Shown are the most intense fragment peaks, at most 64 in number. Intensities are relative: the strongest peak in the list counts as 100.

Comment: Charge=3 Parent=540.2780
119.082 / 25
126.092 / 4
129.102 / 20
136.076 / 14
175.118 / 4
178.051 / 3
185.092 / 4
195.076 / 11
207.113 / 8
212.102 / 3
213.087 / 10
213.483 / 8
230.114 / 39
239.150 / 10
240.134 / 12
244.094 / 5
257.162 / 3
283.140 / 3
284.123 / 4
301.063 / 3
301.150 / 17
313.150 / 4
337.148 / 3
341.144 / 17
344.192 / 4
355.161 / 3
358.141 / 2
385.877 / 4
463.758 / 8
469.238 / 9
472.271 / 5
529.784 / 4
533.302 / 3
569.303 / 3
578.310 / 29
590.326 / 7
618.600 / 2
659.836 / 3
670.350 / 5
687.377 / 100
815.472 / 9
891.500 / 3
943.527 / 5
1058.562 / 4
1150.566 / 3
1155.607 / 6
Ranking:
* TQAYPDQKPGTSGLR	confident
Mods: none; Chemical formula: C69H111N21O24; Monoisotopic mass: 1617.8111 Da; Explained intensity: 71%; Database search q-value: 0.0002; Protein match: Phosphoglucomutase-1 (Pgm1, Q9D0F9); Location: 9-23; Protein's organism: Mus musculus; Measured neutral mass: 1617.812 Da
Labelled peaks: {"136.076": "imm. Y", "175.118": "y1", "212.102": "b2-H2O", "213.087": "b2-NH3", "230.114": "b2", "244.094": "int(DQ)", "257.162": "int(QK)", "283.140": "b3-H2O", "284.123": "b3-NH3", "301.150": "b3", "341.144": "int(PDQ)", "344.192": "y7++", "463.758": "y9-NH3++", "469.238": "int(PDQK)", "472.271": "y9++", "529.784": "y10++", "533.302": "y5", "569.303": "y11-H2O++", "578.310": "y11++", "590.326": "y6", "659.836": "y12++", "670.350": "y7-NH3", "687.377": "y7", "815.472": "y8", "943.527": "y9", "1058.562": "y10", "1155.607": "y11"}

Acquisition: In terms of species, the sample is from Mus musculus. Sample details: strain: 3T3-L1; material: differentiating adipocyte cells; extract: acetyl-lysine peptide immunoaffinity enrichment. Proteins were cut into peptides with trypsin. Mass spectrometer: Q Exactive HF.